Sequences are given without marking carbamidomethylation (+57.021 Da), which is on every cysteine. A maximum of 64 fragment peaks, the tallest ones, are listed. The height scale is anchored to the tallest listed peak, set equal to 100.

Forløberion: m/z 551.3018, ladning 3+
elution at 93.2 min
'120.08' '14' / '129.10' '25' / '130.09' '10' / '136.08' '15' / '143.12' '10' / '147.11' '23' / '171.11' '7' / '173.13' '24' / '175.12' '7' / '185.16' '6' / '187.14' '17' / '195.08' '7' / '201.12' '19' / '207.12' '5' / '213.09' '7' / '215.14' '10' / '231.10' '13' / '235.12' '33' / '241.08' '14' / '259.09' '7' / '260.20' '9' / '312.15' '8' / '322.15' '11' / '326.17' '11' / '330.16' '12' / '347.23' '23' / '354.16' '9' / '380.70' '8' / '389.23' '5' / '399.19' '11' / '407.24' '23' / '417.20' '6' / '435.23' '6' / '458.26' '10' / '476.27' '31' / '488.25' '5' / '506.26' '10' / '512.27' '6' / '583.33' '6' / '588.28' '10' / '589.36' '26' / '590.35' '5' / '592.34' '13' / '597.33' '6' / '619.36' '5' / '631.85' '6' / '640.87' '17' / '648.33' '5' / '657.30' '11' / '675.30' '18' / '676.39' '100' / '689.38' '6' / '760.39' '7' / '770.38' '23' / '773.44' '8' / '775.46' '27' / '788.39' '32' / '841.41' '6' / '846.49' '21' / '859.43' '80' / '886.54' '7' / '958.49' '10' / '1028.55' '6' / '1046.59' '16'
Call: EEIPHSIAVSIESIK - 99%
Chemical formula: C73H122N18O25
Matched intensity: 71%
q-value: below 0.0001
Protein match: GTPase Era (era, A0ABM5LYY4)
Position in protein: 207-221
Neutral mass: 1650.884 Da
Peak labels: y1 at 147.11, y2 at 260.20, y3 at 347.23, y4 at 476.27, y5 at 589.36, y6 at 676.39, y7 at 775.46, y8 at 846.49, y11²⁺ at 592.34, y12²⁺ at 640.87, b2 at 259.09, y1-H2O at 129.10, y1-NH3 at 130.09, y4-H2O at 458.26, y11-H2O²⁺ at 583.33, y12-H2O²⁺ at 631.85, b2-H2O at 241.08, b3-H2O at 354.16, b5-H2O at 588.28, b6-H2O at 675.30, b7-H2O at 788.39, b8-H2O at 859.43, b9-H2O at 958.49, a2 at 231.10, int(AV-CO) at 143.12, int(AV) at 171.11, int(SI-CO) at 173.13, int(SI) at 201.12, int(PH-CO) at 207.12, int(PH) at 235.12, int(SIE-H2O) at 312.15, int(PHS) at 322.15, int(SIE) at 330.16, int(SIES) at 417.20

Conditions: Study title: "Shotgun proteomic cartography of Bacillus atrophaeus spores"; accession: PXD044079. Organism: Bacillus atrophaeus ATCC 9372. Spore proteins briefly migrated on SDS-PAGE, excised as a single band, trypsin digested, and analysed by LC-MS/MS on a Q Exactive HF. The sample: strain: ATCC 9372; material: spores; extract: SDS-PAGE single band, trypsin digest. The digesting enzyme was trypsin. Run on Q Exactive HF.